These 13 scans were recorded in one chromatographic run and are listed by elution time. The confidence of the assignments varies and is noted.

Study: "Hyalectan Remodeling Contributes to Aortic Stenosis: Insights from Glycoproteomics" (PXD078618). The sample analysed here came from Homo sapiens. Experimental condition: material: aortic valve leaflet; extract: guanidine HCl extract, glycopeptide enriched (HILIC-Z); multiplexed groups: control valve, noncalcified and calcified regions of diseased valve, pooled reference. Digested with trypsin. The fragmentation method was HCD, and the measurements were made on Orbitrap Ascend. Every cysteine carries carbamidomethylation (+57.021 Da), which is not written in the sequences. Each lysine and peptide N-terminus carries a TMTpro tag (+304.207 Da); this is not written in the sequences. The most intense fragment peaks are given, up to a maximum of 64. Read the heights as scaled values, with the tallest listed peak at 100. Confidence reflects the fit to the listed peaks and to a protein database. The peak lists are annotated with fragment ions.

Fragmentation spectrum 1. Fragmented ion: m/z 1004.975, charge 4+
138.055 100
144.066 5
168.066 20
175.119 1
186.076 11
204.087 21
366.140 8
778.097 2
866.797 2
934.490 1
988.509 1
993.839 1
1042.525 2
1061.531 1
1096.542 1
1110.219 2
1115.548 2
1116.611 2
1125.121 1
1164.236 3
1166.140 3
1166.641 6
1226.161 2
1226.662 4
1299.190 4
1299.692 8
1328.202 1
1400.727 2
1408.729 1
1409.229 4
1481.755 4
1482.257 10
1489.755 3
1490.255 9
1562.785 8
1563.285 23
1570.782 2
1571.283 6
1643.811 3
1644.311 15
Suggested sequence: no confident match

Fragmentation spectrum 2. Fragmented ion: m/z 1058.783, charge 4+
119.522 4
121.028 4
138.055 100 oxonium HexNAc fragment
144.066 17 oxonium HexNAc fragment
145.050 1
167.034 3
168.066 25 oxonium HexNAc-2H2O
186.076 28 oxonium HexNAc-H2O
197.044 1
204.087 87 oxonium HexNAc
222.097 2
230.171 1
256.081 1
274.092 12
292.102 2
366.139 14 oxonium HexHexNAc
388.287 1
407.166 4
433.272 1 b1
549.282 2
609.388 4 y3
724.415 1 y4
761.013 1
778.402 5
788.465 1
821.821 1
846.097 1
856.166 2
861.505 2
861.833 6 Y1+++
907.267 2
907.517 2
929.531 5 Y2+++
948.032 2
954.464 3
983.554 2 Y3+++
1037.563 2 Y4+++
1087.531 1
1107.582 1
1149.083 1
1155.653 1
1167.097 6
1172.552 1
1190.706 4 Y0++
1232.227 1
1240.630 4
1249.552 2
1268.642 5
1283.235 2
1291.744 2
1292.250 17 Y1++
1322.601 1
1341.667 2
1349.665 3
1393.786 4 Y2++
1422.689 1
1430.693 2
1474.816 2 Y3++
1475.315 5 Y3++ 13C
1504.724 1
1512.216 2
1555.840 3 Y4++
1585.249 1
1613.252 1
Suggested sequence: QVIQNVTHKDSAK, glycosylated (about 1851 Da of glycan, composition uncertain), taking the precursor as the M+1 isotope peak
How sure: highly likely, 90%

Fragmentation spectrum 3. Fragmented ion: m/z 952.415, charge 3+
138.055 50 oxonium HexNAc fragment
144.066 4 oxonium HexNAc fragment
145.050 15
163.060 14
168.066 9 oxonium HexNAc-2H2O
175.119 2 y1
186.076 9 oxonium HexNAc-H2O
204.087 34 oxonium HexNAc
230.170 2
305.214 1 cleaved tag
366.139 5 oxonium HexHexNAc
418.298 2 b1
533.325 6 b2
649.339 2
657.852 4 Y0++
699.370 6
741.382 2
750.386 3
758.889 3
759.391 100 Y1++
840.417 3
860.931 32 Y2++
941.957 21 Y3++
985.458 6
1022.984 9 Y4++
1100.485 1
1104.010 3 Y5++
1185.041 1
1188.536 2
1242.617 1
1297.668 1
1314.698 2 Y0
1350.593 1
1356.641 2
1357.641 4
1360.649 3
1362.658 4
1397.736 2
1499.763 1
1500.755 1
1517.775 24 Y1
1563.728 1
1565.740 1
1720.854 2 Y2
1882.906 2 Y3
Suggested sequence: LDGSTN[Glycan:HexNAc2Hex7]FTR
How sure: highly likely, 90%
Chemical formula: C108[13C]7H188N16[15N]2O64 | Bonds covered: 3 of 8 | Organism: Homo sapiens | Order taken from the database: G3-T8

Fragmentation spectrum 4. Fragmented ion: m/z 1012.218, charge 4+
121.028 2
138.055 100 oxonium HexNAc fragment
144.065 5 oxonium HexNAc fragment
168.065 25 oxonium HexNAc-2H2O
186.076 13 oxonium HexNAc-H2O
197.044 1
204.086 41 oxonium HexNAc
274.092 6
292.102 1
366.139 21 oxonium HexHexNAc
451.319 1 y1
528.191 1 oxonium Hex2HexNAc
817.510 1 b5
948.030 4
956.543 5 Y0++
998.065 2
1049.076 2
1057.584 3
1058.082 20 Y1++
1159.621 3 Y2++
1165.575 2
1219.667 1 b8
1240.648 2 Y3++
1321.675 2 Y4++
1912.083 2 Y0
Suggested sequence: LTQGICLEQNK plus an N-glycan near 2134 Da; its composition is open
How sure: highly likely, 90%

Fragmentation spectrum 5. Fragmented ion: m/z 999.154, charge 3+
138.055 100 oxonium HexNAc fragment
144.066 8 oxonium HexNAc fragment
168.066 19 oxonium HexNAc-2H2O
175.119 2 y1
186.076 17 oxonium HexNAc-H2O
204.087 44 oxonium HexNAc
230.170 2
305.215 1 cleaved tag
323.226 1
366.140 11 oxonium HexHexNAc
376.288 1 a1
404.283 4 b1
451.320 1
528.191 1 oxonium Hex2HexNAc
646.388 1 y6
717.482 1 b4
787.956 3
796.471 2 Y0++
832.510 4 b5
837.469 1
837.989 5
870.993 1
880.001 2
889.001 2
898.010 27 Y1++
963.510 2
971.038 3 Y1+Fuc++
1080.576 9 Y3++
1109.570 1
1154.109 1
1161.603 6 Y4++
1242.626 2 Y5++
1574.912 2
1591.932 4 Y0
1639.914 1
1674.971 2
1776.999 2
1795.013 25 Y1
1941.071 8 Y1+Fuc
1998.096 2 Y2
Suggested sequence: VSLLDN[Glycan:HexNAc3Hex4Fuc1]GTLTVR
How sure: highly likely, 90%
Chemical formula: C117[13C]7H212N20[15N]2O61 | Bonds covered: 5 of 11 | Organism: Homo sapiens | Order taken from the database: S2-L4, G7-V11

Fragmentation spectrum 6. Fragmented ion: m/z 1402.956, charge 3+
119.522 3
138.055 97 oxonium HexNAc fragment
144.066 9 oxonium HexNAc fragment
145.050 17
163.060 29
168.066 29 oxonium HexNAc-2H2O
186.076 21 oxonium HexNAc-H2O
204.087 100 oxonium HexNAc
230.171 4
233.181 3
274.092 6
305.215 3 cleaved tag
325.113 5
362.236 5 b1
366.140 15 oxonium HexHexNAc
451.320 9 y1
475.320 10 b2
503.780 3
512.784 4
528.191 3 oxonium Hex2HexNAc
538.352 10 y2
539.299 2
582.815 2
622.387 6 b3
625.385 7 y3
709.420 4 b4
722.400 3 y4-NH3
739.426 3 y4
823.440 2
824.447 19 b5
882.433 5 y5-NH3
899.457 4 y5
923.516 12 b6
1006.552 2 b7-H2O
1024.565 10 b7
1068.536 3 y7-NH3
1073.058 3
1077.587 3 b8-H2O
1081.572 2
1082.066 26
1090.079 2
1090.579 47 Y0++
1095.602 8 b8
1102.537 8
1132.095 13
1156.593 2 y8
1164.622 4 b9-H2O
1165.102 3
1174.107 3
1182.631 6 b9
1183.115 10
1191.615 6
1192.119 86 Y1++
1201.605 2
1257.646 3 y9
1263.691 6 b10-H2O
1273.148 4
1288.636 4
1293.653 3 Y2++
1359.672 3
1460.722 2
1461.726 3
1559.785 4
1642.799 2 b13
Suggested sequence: GIFSDVTASVCN[Glycan:HexNAc2Hex10]SSK
How sure: highly likely, 90%
Chemical formula: C157[13C]14H282N22[15N]4O91S | Bonds covered: 14 of 14 | Organism: Homo sapiens | Order taken from the database: none

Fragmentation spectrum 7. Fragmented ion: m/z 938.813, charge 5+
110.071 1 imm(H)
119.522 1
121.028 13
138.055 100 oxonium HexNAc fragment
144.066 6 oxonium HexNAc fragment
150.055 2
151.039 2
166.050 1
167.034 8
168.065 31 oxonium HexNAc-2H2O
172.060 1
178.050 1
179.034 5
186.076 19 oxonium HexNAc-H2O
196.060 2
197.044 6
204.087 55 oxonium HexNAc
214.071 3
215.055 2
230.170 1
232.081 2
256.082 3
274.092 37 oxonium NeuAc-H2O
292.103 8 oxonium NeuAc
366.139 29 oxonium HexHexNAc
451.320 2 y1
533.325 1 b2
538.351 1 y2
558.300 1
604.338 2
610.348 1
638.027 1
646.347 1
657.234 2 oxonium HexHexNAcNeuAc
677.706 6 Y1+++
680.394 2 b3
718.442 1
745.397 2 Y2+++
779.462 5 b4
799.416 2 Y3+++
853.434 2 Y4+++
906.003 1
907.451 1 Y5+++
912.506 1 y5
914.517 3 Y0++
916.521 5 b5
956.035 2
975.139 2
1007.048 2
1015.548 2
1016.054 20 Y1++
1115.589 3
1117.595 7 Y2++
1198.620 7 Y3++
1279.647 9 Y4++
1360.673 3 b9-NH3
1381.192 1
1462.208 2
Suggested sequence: EVFVHPN[Glycan:HexNAc5Hex6NeuAc3]YSK as its M+1 isotope
How sure: highly likely, 90%
Chemical formula: C182[13C]14H308N24[15N]4O101 | Bonds covered: 6 of 9 | Organism: Homo sapiens | Order taken from the database: E1-V2, P6-Y8

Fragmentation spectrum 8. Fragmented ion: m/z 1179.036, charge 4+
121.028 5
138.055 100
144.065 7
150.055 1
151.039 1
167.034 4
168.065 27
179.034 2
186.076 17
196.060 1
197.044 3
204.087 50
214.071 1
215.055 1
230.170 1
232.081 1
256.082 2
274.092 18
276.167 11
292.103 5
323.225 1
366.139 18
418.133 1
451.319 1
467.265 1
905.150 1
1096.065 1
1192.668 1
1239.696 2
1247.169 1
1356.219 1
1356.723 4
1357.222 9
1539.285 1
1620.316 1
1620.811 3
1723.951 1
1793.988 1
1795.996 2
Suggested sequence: unassigned

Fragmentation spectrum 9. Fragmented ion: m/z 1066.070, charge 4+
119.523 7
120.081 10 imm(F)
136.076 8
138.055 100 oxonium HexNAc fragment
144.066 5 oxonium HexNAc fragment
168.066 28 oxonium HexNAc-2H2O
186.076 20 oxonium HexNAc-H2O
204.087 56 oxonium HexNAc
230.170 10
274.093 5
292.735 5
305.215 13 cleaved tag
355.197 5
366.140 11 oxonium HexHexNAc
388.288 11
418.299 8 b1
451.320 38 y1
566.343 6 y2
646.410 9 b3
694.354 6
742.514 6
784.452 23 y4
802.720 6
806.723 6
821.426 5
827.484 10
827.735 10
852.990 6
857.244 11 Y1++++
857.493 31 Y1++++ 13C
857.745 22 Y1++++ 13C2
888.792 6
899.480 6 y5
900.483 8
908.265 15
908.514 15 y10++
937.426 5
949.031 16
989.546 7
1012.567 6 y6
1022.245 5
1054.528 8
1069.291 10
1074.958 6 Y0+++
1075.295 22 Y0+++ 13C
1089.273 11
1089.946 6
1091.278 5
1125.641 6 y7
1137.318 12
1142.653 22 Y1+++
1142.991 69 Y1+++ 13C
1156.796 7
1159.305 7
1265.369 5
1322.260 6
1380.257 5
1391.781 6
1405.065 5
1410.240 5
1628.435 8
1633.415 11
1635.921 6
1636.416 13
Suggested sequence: LIDNNKTEKEILDAFDK with an N-glycan of about 1038 Da, composition not settled
How sure: highly likely, 90%

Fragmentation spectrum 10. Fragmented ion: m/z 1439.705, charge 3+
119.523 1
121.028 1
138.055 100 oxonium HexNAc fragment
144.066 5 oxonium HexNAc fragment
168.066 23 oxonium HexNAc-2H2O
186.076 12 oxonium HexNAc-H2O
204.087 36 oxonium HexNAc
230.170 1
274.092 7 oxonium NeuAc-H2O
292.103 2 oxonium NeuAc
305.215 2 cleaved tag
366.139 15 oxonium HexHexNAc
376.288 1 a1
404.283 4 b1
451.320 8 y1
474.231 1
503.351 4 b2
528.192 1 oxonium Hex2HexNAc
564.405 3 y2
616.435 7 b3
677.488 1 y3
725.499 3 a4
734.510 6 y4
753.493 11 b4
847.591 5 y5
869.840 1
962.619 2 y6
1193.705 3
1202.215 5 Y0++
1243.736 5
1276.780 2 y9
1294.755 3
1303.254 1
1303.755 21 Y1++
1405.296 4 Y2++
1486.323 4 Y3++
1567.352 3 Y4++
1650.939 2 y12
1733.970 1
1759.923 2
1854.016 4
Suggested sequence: VVLHPN[Glycan:HexNAc4Hex5NeuAc1]YSQVDIGLIK
How sure: highly likely, 90%
Chemical formula: C172[13C]14H304N28[15N]4O82 | Bonds covered: 11 of 15 | Organism: Homo sapiens | Order taken from the database: P5-Y7, S8-V10

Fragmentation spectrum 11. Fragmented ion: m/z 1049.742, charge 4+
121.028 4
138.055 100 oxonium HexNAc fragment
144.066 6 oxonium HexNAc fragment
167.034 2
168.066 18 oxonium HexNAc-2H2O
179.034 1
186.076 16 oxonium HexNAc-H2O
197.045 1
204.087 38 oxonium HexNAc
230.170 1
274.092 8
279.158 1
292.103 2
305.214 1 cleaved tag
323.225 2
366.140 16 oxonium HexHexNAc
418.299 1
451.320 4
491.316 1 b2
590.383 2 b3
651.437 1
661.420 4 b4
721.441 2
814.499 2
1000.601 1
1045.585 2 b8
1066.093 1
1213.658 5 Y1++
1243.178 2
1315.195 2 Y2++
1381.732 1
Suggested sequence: SVVAPATDGGLNLTSTFLR, glycosylated (about 1972 Da of glycan, composition uncertain), taking the precursor as the M+1 isotope peak
How sure: highly likely, 90%

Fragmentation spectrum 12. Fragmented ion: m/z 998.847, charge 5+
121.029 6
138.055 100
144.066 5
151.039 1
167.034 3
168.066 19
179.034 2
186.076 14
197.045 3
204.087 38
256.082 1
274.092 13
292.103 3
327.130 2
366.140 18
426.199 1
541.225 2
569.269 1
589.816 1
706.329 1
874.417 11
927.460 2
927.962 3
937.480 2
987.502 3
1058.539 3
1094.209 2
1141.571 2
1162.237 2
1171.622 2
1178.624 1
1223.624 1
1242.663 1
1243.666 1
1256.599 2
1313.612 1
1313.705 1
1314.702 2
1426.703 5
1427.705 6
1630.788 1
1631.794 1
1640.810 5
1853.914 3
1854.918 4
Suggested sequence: unassigned

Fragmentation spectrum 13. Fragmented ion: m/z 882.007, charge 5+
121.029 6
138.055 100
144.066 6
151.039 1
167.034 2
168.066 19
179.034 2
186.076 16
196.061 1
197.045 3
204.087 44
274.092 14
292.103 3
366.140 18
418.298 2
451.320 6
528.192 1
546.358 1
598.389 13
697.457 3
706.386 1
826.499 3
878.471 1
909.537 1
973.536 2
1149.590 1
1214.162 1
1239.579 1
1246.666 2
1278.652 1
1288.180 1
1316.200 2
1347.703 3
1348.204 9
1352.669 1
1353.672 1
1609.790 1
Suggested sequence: unassigned